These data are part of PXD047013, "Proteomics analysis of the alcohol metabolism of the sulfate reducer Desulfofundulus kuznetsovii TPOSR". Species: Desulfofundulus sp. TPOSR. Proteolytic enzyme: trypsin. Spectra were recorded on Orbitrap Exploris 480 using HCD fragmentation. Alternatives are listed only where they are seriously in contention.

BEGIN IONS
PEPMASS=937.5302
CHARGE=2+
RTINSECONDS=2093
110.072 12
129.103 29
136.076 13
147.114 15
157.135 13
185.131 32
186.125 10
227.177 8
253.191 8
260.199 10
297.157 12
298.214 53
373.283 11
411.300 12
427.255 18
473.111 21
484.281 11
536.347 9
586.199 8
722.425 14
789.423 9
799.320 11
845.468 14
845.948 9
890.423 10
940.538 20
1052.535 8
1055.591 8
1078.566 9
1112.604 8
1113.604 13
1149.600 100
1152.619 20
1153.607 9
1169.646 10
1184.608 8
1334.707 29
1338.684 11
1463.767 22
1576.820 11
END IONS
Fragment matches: 1149.600 = y10, 298.214 = b3, 185.131 = b2, 129.103 = y1-H2O, 1334.707 = y12, 1463.767 = y13, 1152.619 = b12, 147.114 = y1, 722.425 = y5, 845.468 = y15++, 136.076 = imm Y, 157.135 = a2, 411.300 = b4, 1576.820 = y14, 373.283 = y3, 260.199 = y2, 186.125 = int GK, 536.347 = y4, 227.177 = int II, 1052.535 = y9
Putative peptide: AIILEGKPAGSDWYLLK
Reliability: 99%
Close rivals: none in contention
Modified residues: none
Formula: C89H140N20O24
Calculated mass: 1873.0349 Da
Mass error: +5.8 ppm
Explained intensity: 66%
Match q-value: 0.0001
Neutral mass: 1873.046 Da